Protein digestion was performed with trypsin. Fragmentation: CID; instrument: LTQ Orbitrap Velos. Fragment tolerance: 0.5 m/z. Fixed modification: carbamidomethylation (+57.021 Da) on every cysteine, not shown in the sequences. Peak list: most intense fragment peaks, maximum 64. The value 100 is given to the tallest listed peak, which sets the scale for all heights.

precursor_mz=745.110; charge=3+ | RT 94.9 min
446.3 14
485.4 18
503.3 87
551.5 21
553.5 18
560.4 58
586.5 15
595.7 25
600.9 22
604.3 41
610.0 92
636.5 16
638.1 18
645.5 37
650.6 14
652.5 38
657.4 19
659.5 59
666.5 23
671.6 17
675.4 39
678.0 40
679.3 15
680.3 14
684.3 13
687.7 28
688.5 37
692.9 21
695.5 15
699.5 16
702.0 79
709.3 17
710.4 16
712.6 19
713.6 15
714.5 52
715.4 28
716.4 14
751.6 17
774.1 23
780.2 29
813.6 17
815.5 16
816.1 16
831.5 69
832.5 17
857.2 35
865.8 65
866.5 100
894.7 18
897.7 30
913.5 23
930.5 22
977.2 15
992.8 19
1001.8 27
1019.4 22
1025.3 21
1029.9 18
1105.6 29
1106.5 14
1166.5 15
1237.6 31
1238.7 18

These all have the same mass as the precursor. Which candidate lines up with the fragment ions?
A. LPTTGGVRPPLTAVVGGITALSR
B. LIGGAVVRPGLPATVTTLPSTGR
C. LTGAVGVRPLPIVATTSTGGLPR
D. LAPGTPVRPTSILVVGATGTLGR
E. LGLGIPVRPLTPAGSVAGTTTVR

Candidate D. b and y ions matched in the spectrum: 7 for A, 7 for B, 4 for C, 19 for D and 9 for E.

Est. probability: 99%
Annotated peaks:
* 503.3 = y5
* 702.0 = b14^2
* 831.5 = y9
* 865.8 = b18^2
* 604.3 = y6
* 675.4 = y7
* 652.5 = b13^2
* 857.2 = b18-H2O^2
* 897.7 = y18^2
* 780.2 = b16^2
* 1001.8 = b21^2
* 930.5 = y10
* 1025.3 = y21^2
* 992.8 = b21-H2O^2
* 657.4 = y7-H2O
* 894.7 = b19^2
* 485.4 = y5-H2O
* 813.6 = y9-H2O
* 832.5 = y9+i
* 751.6 = b15^2
* 636.5 = b7
* 815.5 = b17^2
* 446.3 = y4